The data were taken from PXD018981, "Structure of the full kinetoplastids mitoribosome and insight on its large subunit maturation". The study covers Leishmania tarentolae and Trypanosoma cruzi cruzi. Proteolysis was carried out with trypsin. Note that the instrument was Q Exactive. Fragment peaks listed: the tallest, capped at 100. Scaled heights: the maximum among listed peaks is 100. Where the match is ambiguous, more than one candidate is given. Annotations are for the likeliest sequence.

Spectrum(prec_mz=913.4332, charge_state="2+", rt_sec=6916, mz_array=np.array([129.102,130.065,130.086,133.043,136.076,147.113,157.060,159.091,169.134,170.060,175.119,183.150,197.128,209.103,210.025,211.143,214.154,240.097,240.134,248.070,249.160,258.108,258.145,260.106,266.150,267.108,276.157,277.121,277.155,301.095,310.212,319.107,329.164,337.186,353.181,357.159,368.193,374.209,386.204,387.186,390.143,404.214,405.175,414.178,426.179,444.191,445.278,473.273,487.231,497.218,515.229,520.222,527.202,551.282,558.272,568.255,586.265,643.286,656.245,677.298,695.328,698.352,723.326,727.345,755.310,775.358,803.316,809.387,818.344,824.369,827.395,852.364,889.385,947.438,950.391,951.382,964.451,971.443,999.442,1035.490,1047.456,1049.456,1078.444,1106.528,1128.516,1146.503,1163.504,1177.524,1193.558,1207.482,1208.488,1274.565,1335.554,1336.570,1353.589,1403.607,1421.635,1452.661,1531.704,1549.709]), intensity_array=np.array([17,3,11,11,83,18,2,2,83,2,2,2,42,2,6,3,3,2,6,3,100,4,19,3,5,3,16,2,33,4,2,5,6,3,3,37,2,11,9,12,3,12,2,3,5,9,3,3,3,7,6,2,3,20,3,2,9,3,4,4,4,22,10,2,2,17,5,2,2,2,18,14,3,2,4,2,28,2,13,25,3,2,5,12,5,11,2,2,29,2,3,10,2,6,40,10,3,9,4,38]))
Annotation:
147.113 → y1
276.157 → y2
404.214 → y3
551.282 → y4
698.352 → y5
827.395 → y6
964.451 → y7
1035.490 → y8
1106.528 → y9
1193.558 → y10
1353.589 → y11
677.298 → y11^2
1452.661 → y12
1549.709 → y13
775.358 → y13^2
277.155 → b2
374.209 → b3
473.273 → b4
1128.516 → b10
129.102 → y1-H2O
130.086 → y1-NH3
258.145 → y2-H2O
386.204 → y3-H2O
387.186 → y3-NH3
809.387 → y6-H2O
1336.570 → y11-NH3
1531.704 → y13-H2O
249.160 → a2
445.278 → a4
169.134 → internal PV-CO
183.150 → internal LP-CO
197.128 → internal PV
209.103 → internal AH
211.143 → internal LP
240.097 → internal QE-H2O
248.070 → internal C[Carbamidomethyl]S
258.108 → internal QE
260.106 → internal VC[Carbamidomethyl]
267.108 → internal HE
301.095 → internal C[Carbamidomethyl]SA-H2O
310.212 → internal LPV
319.107 → internal C[Carbamidomethyl]SA
357.159 → internal PVC[Carbamidomethyl]
390.143 → internal C[Carbamidomethyl]SAA
405.175 → internal FQE
414.178 → internal HEF
444.191 → internal PVC[Carbamidomethyl]S
515.229 → internal PVC[Carbamidomethyl]SA
586.265 → internal PVC[Carbamidomethyl]SAA
133.043 → imm C(cam)
136.076 → imm Y
Rank 1: YLPVC[Carbamidomethyl]SAAHEFFQEK
How sure: almost certain, 99%
Chemical formula: C84H120N20O24S; Bond coverage: 13 of 14; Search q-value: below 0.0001; Source protein: Uncharacterized protein (LtaPh_2209500, A0A640KGX4); Position in protein: 273-287; Precursor neutral mass: 1824.852 Da; Order taken from the database: Y1-L2